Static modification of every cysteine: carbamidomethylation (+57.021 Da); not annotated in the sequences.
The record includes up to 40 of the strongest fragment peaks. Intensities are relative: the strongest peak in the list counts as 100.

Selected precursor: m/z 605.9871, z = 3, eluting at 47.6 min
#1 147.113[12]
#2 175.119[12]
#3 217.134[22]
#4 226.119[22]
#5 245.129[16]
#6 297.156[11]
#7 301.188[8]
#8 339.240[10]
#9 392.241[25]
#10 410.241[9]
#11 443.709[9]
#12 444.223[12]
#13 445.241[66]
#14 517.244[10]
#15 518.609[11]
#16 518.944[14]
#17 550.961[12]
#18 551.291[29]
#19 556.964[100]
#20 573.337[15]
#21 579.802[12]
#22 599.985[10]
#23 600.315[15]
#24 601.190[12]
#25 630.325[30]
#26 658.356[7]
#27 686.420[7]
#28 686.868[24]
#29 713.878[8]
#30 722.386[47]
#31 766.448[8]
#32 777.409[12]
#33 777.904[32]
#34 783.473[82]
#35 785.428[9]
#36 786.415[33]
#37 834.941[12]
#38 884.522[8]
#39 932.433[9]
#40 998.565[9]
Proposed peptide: FPQALTCNTPLKPSNK [0.99]
Modifications: only the fixed ones
Bonds covered: 13 of 15
Measured neutral mass: 1814.939 Da
Labelled peaks: 147.113: y1, 445.241: y4, 573.337: y5, 686.420: y6, 783.473: y7, 392.241: y7++, 884.522: y8, 998.565: y9, 579.802: y10++, 630.325: y11++, 686.868: y12++, 722.386: y13++, 786.415: y14++, 834.941: y15++, 556.964: y15+++, 245.129: b2, 444.223: b4, 658.356: b6, 932.433: b8, 766.448: y7-NH3, 713.878: y13-NH3++, 777.409: y14-H2O++, 777.904: y14-NH3++, 217.134: a2, 599.985: prec-H2O+++, 600.315: prec-NH3+++, 226.119: PQ internal, 297.156: PQA internal, 339.240: PLK internal, 410.241: PQAL internal

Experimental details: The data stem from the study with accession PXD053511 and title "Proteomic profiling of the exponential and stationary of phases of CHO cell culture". Organism of origin: Cricetulus griseus. Recorded for this sample: strain: CHO-K1GS (non-antibody producing); material: cell pellet; medium: CD FortiCHO with 4 mM L-glutamine; treatment: cycloheximide before harvest; dose: 100 µg/ml for 5 min; time: 96 h (exponential phase). Proteolysis: trypsin. MS/MS on Orbitrap Eclipse, fragmentation by HCD.